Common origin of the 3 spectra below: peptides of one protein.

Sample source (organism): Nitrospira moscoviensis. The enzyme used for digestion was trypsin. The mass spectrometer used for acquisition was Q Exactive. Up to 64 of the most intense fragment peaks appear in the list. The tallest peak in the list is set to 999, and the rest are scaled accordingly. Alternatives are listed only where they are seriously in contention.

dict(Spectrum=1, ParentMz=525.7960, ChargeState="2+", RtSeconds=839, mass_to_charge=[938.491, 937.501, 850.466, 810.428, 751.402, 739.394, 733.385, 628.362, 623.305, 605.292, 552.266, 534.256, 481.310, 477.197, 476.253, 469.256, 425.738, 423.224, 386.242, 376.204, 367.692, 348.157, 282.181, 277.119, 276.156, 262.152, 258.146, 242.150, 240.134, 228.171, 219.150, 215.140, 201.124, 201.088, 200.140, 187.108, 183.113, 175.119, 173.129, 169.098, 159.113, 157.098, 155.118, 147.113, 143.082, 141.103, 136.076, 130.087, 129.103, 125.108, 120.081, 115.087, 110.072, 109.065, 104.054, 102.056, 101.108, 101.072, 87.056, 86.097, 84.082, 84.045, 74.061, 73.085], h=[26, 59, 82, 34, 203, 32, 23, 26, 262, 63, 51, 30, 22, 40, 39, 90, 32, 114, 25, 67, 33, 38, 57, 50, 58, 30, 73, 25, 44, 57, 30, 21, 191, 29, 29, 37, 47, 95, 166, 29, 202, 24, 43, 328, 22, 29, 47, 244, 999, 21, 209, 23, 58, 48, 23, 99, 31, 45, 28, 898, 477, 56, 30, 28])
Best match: LSVKAEFEK (very high, 99%)
Ion assignments: {"147.113": "y1", "276.156": "y2", "423.224": "y3", "552.266": "y4", "623.305": "y5", "751.402": "y6", "376.204": "y6²⁺", "850.466": "y7", "425.738": "y7²⁺", "937.501": "y8", "469.256": "y8²⁺", "201.124": "b2", "628.362": "b6", "129.103": "y1-H2O", "130.087": "y1-NH3", "258.146": "y2-H2O", "534.256": "y4-H2O", "605.292": "y5-H2O", "733.385": "y6-H2O", "367.692": "y6-NH3²⁺", "183.113": "b2-H2O", "282.181": "b3-H2O", "481.310": "b5-H2O", "173.129": "a2", "159.113": "internal-SV-CO", "169.098": "internal-SV-H2O", "187.108": "internal-SV", "200.140": "internal-KA", "201.088": "internal-AE", "228.171": "internal-VK", "277.119": "internal-EF", "348.157": "internal-AEF", "386.242": "internal-SVKA", "476.253": "internal-KAEF", "477.197": "internal-AEFE", "84.045": "E-H2O immonium", "84.082": "K-NH3 immonium", "86.097": "L/I immonium", "101.108": "K immonium", "102.056": "E immonium", "120.081": "F immonium"}

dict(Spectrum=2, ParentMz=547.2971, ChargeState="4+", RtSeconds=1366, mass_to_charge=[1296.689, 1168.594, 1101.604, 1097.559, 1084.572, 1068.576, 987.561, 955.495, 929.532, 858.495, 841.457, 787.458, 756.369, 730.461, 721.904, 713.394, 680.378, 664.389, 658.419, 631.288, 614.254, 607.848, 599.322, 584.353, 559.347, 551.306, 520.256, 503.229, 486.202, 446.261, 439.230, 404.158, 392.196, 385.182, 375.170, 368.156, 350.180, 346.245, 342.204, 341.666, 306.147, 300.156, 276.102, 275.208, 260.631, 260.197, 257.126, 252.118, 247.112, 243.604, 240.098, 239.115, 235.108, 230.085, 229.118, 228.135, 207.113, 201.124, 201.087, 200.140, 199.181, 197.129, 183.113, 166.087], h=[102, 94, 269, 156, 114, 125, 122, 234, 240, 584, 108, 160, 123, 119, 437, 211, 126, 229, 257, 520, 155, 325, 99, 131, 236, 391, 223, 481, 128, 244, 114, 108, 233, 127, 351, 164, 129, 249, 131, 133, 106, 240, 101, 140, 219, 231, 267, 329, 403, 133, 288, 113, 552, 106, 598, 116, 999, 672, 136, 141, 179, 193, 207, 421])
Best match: VM(ox)QQQIDLLNQELRDAKK (very high, 99%)
Ion assignments: {"275.208": "y2", "346.245": "y3", "730.461": "y6", "987.561": "y8", "1101.604": "y9", "551.306": "y9²⁺", "607.848": "y10²⁺", "664.389": "y11²⁺", "721.904": "y12²⁺", "247.112": "b2", "375.170": "b3", "503.229": "b4", "631.288": "b5", "1084.572": "y9-NH3", "713.394": "y12-NH3²⁺", "183.113": "b2-CH4SO", "439.230": "b4-CH4SO", "486.202": "b4-NH3", "680.378": "b6-CH4SO", "342.204": "internal-IDL", "385.182": "internal-QQQ", "404.158": "internal-M(ox)QQ"}

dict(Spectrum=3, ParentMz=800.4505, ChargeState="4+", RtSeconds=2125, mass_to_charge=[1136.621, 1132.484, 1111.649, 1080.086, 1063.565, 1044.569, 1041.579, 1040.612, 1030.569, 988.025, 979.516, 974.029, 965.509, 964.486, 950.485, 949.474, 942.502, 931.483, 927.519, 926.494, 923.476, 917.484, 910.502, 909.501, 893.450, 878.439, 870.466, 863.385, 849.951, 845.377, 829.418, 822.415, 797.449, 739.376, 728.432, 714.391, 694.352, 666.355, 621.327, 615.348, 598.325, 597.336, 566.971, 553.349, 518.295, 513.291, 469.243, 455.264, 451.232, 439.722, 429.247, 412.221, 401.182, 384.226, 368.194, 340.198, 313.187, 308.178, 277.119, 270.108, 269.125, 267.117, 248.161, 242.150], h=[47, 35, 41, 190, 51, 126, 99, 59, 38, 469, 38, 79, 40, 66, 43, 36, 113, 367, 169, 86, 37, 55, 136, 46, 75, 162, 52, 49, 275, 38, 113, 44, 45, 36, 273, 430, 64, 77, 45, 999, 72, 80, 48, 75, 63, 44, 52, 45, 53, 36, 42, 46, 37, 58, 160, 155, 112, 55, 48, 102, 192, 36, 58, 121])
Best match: KVSNPASLEVAGFRNQYLIALQALPGNVTK (very high, 99%)
Ion assignments: {"248.161": "y2", "518.295": "y5", "615.348": "y6", "308.178": "y6²⁺", "728.432": "y7", "927.519": "y9", "1040.612": "y10", "1111.649": "y11", "429.247": "b4", "597.336": "b6", "797.449": "b8", "926.494": "b9", "513.291": "b10²⁺", "849.951": "b16²⁺", "566.971": "b16³⁺", "931.483": "b17²⁺", "621.327": "b17³⁺", "988.025": "b18²⁺", "1044.569": "b19²⁺", "1080.086": "b20²⁺", "1136.621": "b21²⁺", "598.325": "y6-NH3", "910.502": "y9-NH3", "455.264": "y9-H2O²⁺", "412.221": "b4-NH3", "666.355": "b7-H2O", "979.516": "b18-NH3²⁺", "242.150": "internal-LQ", "269.125": "internal-PGN", "313.187": "internal-ALQ", "368.194": "internal-PGNV", "384.226": "internal-ALQA", "469.243": "internal-PGNVT"}

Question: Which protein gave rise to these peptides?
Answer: Lipoprotein (NITMOv2_3711, A0A0K2GGL1).

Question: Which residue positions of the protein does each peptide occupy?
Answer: VMQQQIDLLNQELRDAKK (68-85), KVSNPASLEVAGFRNQYLIALQALPGNVTK (178-207), LSVKAEFEK (208-216).

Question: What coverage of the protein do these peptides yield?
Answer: In residues: 57 of 252, or 23%.